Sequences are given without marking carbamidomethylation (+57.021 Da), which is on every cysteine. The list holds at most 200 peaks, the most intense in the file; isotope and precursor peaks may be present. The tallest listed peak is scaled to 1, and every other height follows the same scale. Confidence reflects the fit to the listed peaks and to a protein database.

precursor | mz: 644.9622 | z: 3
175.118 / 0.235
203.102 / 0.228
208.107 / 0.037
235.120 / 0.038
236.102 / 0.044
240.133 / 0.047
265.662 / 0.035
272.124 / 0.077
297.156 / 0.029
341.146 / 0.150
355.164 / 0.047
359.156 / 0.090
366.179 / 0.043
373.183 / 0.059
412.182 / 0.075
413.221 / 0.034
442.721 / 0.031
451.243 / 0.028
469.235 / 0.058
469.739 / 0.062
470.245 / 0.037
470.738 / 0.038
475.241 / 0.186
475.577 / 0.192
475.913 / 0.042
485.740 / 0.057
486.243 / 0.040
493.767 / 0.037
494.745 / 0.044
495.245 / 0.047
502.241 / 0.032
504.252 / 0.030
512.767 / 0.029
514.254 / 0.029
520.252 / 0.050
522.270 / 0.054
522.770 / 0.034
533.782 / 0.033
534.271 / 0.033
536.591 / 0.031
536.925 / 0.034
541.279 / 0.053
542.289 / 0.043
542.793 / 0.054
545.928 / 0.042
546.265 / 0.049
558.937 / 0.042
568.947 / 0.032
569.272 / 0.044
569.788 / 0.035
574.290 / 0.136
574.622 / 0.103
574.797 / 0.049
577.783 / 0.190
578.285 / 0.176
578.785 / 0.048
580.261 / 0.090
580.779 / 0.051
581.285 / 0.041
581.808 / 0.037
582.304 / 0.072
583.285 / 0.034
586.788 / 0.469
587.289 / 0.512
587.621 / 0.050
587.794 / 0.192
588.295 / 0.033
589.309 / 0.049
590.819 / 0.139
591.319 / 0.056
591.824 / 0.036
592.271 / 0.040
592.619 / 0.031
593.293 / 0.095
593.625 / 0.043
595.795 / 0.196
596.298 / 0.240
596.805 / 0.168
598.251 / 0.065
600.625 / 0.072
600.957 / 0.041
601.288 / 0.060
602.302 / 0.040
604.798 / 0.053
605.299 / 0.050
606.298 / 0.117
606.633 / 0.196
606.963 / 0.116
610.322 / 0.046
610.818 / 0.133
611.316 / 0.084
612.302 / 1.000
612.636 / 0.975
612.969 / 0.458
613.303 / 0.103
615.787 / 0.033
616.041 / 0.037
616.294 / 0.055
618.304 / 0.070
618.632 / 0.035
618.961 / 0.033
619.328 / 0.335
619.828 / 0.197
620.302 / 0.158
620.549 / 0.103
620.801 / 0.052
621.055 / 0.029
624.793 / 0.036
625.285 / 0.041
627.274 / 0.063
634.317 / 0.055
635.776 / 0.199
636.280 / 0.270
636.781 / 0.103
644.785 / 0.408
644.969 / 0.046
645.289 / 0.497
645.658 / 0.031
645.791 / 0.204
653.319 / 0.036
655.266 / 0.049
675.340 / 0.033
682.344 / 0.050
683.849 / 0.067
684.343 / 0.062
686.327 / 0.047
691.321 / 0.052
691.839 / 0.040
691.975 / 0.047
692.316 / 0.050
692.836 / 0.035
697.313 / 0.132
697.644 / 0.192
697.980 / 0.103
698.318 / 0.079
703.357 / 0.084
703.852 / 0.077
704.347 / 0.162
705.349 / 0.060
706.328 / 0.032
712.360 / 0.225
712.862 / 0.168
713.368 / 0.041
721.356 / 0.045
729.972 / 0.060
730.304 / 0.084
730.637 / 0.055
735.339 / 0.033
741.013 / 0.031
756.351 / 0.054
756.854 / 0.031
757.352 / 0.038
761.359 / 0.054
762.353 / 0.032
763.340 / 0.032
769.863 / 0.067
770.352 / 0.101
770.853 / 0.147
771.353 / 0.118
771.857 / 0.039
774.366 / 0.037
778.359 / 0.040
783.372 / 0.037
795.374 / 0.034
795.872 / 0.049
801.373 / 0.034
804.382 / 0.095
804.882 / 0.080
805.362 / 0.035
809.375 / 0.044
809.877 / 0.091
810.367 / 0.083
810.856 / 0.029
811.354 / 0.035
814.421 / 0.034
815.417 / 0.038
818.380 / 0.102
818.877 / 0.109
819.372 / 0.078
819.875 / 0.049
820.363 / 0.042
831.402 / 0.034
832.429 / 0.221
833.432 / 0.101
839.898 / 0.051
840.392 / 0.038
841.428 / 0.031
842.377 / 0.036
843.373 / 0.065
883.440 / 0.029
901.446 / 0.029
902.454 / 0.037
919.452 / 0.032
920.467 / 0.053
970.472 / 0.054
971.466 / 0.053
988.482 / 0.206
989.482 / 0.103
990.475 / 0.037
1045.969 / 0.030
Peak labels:
  175.118 y1 +R
  265.662 y4^2+ +AQR
  493.767 y9^2+
  542.289 y10^2+ +P
  590.819 y11^2+ +P
  619.328 y12^2+ +G
  683.849 y13^2+ +E
  712.360 y14^2+ +G
  533.782 y10-NH3^2+
  581.808 y11-H2O^2+
  582.304 y11-NH3^2+
  610.322 y12-H2O^2+
  610.818 y12-NH3^2+
  675.340 y13-NH3^2+
  703.357 y14-H2O^2+
  761.359 y15-NH3^2+
  804.382 y16-H3PO4^2+
  297.156 b4-H3PO4
  412.182 b5-H3PO4
  598.251 b7-H3PO4
  655.266 b8-H3PO4
  612.302 precursor-H3PO4^3+
  341.146 internal-GEGP
  542.793 y10^2+ M+1
  591.319 y11^2+ M+1
  591.824 y11^2+ M+2
  611.316 y12-NH3^2+ M+1
  612.636 precursor-H3PO4^3+ M+1
  612.969 precursor-H3PO4^3+ M+2
  613.303 precursor-H3PO4^3+ M+3
  619.828 y12^2+ M+1
  712.862 y14^2+ M+1
  713.368 y14^2+ M+2
  804.882 y16-H3PO4^2+ M+1
Candidate: GGLS(ph)DGEGPPGGRGEAQRR, probability 0.90
Mods: phosphorylation on S4
Formula: C73H122N29O31P
Mass error: +2.5 ppm
Matched intensity: 29%
Bonds covered: 8 of 18
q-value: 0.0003
Protein match: Synaptic vesicle glycoprotein 2A (Sv2a, Q9JIS5)
Protein positions: 124-142
Taxon: Mus musculus
Order not shown by the fragments: G1-D5, G11-E15, A16-R18

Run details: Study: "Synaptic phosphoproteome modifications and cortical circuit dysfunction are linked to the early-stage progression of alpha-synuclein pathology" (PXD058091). The sample was taken from Mus musculus. Sample conditions: strain: C57; material: sensorimotor cortex homogenate; treatment: monomeric alpha-synuclein (control); time: 3 months post-injection; extract: phosphopeptide enrichment (PolyMAC). Cleavage enzyme: trypsin. Instrument: Orbitrap Fusion Lumos; fragmentation: HCD.